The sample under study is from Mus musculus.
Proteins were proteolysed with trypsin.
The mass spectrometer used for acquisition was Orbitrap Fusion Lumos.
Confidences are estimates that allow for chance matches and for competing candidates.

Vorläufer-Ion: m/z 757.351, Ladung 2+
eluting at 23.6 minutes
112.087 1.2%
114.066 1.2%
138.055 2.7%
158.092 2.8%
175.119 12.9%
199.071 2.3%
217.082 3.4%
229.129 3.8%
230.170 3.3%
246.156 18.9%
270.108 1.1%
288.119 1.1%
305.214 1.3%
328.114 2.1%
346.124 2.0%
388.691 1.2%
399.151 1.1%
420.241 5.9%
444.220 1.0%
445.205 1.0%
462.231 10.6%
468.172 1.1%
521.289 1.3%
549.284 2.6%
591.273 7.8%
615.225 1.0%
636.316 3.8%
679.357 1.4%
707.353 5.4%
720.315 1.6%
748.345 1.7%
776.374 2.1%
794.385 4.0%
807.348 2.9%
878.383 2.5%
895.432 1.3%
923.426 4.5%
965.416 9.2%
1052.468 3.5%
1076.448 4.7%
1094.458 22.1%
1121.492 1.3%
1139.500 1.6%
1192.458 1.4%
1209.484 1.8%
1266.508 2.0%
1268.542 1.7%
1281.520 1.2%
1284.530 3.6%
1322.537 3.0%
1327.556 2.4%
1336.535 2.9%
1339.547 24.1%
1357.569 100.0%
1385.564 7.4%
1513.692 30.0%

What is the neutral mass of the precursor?
M = (m/z − 1.00728) × 2 = 1512.687 Da.

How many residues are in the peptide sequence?
11 residues.

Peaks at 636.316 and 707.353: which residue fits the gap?
The distance between the peaks is 71.037, which fits the residue mass of alanine (A), 71.037.

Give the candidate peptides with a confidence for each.
[+304.2071]-DESASEESEAR
Confidence: high
Close rivals: nothing close

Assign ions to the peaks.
{"y1": 175.119, "y2": 246.156, "y4": 462.231, "y5": 591.273, "y6": 720.315, "y7": 807.348, "y8": 878.383, "y9": 965.416, "y10": 1094.458, "b1": 420.241, "b2": 549.284, "b3": 636.316, "b4": 707.353, "b5": 794.385, "b6": 923.426, "b7": 1052.468, "b8": 1139.500, "b9": 1268.542, "y1-NH3": 158.092, "y2-NH3": 229.129, "y4-H2O": 444.220, "y4-NH3": 445.205, "y10-H2O": 1076.448, "b5-H2O": 776.374, "b8-H2O": 1121.492, "a2": 521.289, "a4": 679.357, "a6": 895.432, "precursor-H2O 2+": 748.345, "precursor": 1513.692, "internal ES-H2O": 199.071, "internal ES": 217.082, "internal ESA-H2O": 270.108, "internal ESA": 288.119, "internal SEE-H2O": 328.114, "internal SEE": 346.124, "R-NH3 immonium": 112.087, "intact tag": 305.214}

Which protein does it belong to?
Vasodilator-stimulated phosphoprotein (Vasp, P70460), residues 283 to 293.

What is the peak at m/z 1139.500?
The peak at m/z 1139.500 is b8: the first 8 residues (DESASEES), charge 1+.